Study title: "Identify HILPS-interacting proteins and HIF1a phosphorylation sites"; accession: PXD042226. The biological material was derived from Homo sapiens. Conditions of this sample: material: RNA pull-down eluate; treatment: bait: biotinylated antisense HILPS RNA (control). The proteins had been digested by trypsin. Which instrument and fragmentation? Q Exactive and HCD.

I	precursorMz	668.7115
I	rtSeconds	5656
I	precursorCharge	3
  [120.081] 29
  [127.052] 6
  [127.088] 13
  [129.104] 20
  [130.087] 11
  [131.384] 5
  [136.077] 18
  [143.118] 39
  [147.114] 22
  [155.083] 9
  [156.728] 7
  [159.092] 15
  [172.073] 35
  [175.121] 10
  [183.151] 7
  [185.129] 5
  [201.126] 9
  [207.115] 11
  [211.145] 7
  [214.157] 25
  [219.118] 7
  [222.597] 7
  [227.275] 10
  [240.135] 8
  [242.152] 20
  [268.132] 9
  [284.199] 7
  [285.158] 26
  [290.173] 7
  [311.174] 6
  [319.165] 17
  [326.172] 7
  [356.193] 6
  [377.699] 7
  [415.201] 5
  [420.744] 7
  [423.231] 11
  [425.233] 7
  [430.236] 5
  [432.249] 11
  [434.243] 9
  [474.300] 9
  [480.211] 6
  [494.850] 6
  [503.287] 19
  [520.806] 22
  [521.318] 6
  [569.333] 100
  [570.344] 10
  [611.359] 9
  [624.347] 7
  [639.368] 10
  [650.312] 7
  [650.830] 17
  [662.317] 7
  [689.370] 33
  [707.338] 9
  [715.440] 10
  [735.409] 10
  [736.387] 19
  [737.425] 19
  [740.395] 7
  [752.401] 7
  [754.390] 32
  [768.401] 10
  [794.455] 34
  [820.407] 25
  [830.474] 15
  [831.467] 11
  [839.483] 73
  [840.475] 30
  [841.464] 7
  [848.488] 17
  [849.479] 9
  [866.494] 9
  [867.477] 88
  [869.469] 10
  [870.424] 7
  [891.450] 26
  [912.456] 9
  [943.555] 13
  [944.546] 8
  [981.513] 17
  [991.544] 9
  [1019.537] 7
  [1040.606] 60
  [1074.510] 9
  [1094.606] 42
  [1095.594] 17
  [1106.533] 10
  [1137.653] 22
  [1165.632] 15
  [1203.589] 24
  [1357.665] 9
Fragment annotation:
  147.114 y1 +K
  290.173 y2 +E(+14.02)
  474.300 y4 +AL
  715.440 y6 +LQ
  830.474 y7 +D
  943.555 y8 +L
  1040.606 y9 +P
  520.806 y9++
  1137.653 y10 +P
  569.333 y10++
  754.390 b8
  377.699 b8++
  867.477 b9 +L
  434.243 b9++
  129.104 y1-H2O
  130.087 y1-NH3
  268.132 b3-H2O
  736.387 b8-H2O
  425.233 b9-H2O++
  849.479 b17-NH3++
  201.126 a2
  839.483 a9
  326.172 internal-PLD
  423.231 internal-PPLD
Sequences that fit:
  VEGRPGASLPPLDLQALE(+14.02)K	0.90
Modifications: methylation on E18
Molecular formula: C89H150N24O28
Error: +3.8 ppm
Explained intensity: 39%
Bonds covered: 9 of 18
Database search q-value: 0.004
Protein: Pyruvate carboxylase, mitochondrial (PC, P11498)
Protein positions: 974-992
Stretches of unproven order: V1-S8, L14-Q15, A16-L17